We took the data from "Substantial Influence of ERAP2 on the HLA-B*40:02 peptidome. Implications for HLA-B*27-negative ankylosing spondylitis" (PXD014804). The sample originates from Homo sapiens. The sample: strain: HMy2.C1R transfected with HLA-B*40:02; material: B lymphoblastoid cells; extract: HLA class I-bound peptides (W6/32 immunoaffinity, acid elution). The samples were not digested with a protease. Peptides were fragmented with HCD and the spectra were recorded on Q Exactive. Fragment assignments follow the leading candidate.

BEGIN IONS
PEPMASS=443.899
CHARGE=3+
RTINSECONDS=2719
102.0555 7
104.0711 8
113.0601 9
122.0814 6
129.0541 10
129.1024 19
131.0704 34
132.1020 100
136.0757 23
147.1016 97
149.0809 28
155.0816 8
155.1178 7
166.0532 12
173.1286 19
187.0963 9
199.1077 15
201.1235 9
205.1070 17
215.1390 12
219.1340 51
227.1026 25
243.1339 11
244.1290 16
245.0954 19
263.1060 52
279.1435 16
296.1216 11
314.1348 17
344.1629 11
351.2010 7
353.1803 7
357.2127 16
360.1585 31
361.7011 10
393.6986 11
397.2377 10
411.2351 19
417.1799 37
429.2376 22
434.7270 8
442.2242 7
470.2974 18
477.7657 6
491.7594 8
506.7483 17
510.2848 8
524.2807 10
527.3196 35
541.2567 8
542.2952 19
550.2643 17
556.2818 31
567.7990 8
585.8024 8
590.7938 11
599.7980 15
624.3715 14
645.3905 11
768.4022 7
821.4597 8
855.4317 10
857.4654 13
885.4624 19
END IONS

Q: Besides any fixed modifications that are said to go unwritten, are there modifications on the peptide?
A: Yes, list oxidation on M6.

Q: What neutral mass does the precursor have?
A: With 1.00728 as the proton mass, (m/z − 1.00728) × 3 = 1328.675 Da.

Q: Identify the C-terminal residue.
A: Leucine or isoleucine [L/I].

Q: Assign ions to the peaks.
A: Imm-E 102.0555, y1 132.1020, y2-H2O 201.1235, y2 219.1340, internal-PES-H2O 296.1216, internal-PES 314.1348, internal-PM(+15.99)V 344.1629, b6++ 393.6986, b8++ 491.7594, b9++ 556.2818, b10-H2O++ 590.7938, b10++ 599.7980, b7-CH4SO 821.4597, a7 857.4654, b7 885.4624

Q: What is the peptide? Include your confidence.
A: REKQPM(+15.99)VPESL
Posterior probability: 0.99

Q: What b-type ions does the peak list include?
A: b6, b7, b8, b9 and b10.

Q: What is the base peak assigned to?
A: The peak at m/z 132.1020 is y1: the last residue (L), charge 1+.

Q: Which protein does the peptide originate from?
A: DNA replication licensing factor MCM7 (MCM7, P33993), residues 567 to 577.

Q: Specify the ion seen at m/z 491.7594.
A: That's b8++ at m/z 491.7594, in other words the first 8 residues (REKQPMVP), charge 2+.